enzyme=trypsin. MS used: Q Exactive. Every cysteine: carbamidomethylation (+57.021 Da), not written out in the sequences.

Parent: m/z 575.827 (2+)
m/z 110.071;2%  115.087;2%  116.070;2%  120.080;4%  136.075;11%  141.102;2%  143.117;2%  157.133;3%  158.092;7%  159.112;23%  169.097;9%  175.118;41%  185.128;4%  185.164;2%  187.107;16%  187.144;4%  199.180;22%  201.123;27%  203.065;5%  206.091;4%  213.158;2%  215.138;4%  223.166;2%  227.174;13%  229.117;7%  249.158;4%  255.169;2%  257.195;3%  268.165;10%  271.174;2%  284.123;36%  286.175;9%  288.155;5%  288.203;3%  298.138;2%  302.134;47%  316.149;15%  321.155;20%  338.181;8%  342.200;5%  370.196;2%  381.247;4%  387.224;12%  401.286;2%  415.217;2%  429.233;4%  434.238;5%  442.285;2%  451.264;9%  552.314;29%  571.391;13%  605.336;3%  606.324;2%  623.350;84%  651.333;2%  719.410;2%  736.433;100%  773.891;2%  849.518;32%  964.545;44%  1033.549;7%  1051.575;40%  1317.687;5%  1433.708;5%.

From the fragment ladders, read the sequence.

The precursor's neutral mass is 1149.639 Da, given m/z 575.827 and charge 2+.

y series read C-terminus first; origin at water plus a proton (19.018):
y1 175.118: +156.100 = R
y2 338.181: +163.063 = Y
y3 451.264: +113.083 = L/I
y4 552.314: +101.050 = T
y5 623.350: +71.036 = A
y6 736.433: +113.083 = L/I
y7 849.518: +113.085 = L/I
y8 964.545: +115.027 = D
y9 1051.575: +87.030 = S
Delta (MH+ - last y): 99.07 = V

Stepping through the b ions from the N-terminus, beginning from a proton (1.007):
b2 187.107: +186.100 = possibly S + V
b3 302.134: +115.027 = D
b4 415.217: +113.083 = L/I

The peptide VSDILATLYR is the match, with a theoretical mass of 1149.639 Da. The ladders do not distinguish L from I.

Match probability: 99%
Peak identities:
- Y immonium, 136.075
- internal LA-CO, 157.133
- y(1)-NH3, 158.092
- a(2), 159.112
- b(2)-H2O, 169.097
- y(1), 175.118
- internal LA, 185.128
- b(2), 187.107
- internal TL-CO, 187.144
- internal IL-CO, 199.180
- internal DI-CO, 201.123
- internal SD, 203.065
- internal TL, 215.138
- internal IL, 227.174
- internal DI, 229.117
- internal LAT-H2O, 268.165
- b(3)-H2O, 284.123
- internal LAT, 286.175
- internal SDI-H2O, 298.138
- b(3), 302.134
- internal SDI, 316.149
- y(2)-NH3, 321.155
- y(2), 338.181
- internal DIL, 342.200
- a(4), 387.224
- b(4), 415.217
- internal SDIL, 429.233
- y(3)-NH3, 434.238
- y(3), 451.264
- y(4), 552.314
- y(5)-H2O, 605.336
- y(5)-NH3, 606.324
- y(5), 623.350
- y(6)-NH3, 719.410
- y(6), 736.433
- y(7), 849.518
- y(8), 964.545
- y(9), 1051.575